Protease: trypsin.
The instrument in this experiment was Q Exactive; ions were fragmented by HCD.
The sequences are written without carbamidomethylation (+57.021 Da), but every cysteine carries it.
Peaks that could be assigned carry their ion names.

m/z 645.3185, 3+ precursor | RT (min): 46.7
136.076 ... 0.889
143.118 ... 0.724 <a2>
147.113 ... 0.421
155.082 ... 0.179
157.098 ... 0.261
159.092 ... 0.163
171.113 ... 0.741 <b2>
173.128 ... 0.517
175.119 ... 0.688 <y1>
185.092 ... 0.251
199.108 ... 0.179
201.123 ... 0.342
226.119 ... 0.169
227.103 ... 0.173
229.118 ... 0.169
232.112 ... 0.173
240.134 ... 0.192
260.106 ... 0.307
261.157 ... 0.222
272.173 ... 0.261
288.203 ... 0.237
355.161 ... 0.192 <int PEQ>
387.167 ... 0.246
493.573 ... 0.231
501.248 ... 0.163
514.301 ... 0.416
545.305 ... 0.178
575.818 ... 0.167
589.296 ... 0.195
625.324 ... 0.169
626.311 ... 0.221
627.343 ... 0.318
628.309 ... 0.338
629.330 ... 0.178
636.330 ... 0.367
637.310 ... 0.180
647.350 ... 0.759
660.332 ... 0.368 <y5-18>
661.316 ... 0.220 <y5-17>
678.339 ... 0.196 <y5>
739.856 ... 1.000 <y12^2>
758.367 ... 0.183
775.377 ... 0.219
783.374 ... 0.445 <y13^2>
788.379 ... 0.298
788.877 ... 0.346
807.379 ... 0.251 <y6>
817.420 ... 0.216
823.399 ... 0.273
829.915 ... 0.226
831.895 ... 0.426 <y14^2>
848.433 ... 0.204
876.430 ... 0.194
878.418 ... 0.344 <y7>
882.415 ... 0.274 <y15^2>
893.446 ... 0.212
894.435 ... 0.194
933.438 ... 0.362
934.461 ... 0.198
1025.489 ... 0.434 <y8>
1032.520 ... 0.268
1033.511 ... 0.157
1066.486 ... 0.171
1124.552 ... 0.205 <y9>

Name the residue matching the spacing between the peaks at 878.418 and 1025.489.
Between the peaks lies a gap of 147.071, matching phenylalanine (F), for which the residue mass is 147.068.

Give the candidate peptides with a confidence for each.
- AVTPSPEQVFAECSQKR [very high, 99%]

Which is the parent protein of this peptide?
Zinc finger ZZ-type and EF-hand domain-containing protein 1 (ZZEF1, O43149, Homo sapiens), residues 2072 to 2088.

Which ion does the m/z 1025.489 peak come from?
The peak at m/z 1025.489 comes from y8, that is, the last 8 residues (FAECSQKR), charge 1+.

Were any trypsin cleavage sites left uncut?
Count: 1. Location: after K16.